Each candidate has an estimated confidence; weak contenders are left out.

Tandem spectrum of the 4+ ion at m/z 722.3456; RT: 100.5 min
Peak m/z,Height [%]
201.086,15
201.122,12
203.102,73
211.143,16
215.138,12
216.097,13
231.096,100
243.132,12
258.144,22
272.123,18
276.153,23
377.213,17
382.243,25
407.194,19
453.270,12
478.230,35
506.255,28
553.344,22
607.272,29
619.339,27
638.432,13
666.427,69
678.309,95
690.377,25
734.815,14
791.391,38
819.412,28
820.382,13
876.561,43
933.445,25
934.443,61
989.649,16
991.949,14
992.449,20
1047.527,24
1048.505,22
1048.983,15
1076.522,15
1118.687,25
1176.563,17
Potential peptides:
- TEISQVGTISANNDKTIGDLIAEAMEK with a calcium ion in place of two protons (+37.947 Da) (unlocalised) (prob. 40%)
Assignments:
mz,ion
231.096,b2
678.309,y6
203.102,a2
934.443,b18^2
791.391,y7
478.230,y4
607.272,y5
276.153,y2
258.144,y2-18
992.449,b19^2 iso1
407.194,y3
272.123,int. AEA
1076.522,y10
201.086,int. AE
991.949,b19^2
216.097,int. SQ
201.122,int. IS
215.138,int. TI
243.132,int. EI

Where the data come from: Species: Nitrospira moscoviensis. Recorded for this sample: run type: fraction series; strain: M-1; genome: NZ_CP011801.1; material: cells; medium: NOB mineral salts medium with nitrite; setting: membrane bioreactor, steady state; extract: soluble protein fraction, high pH reversed-phase fractionated; fraction: high pH fraction 6. Cleavage enzyme: trypsin. Measured on Q Exactive.